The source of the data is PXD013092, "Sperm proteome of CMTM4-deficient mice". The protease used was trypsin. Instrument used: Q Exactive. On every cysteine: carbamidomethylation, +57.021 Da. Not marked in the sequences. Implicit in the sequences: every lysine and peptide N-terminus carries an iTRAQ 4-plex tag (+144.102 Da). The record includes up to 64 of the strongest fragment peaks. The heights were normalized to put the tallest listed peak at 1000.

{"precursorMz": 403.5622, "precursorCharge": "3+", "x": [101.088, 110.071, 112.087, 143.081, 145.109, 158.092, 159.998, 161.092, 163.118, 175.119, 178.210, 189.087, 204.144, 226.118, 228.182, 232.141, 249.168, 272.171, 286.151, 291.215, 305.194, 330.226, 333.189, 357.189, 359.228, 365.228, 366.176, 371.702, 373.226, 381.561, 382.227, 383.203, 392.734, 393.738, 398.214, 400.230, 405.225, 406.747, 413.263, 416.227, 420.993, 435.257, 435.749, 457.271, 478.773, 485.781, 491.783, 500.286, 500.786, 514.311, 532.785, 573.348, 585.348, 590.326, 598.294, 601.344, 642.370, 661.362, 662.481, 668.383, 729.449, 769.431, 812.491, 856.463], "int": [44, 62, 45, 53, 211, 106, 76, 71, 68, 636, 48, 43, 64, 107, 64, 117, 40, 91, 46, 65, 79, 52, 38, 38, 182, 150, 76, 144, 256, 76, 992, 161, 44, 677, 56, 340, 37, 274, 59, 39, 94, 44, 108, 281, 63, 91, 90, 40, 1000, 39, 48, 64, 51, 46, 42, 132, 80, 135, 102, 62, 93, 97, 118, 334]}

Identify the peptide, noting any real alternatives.
STM[Oxidation]GKPQR - 90%

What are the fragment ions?
175.12: y1+, 400.23: y3+, 729.45: y5+, 365.23: y5++, 232.14: b1+, 333.19: b2+, 405.23: b5++, 158.09: y1-NH3+, 286.15: y2-NH3+, 383.20: y3-NH3+, 812.49: y6-CH4SO+, 416.23: b3-CH4SO+, 204.14: a1+, 305.19: a2+, 382.23: precursor-CH4SO+++, 112.09: R-NH3 immonium, 145.11: whole tag

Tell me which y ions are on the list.
y1, y3 and y5.

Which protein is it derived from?
Large ribosomal subunit protein uL1 (Rpl10a, P53026), residues 208 to 215.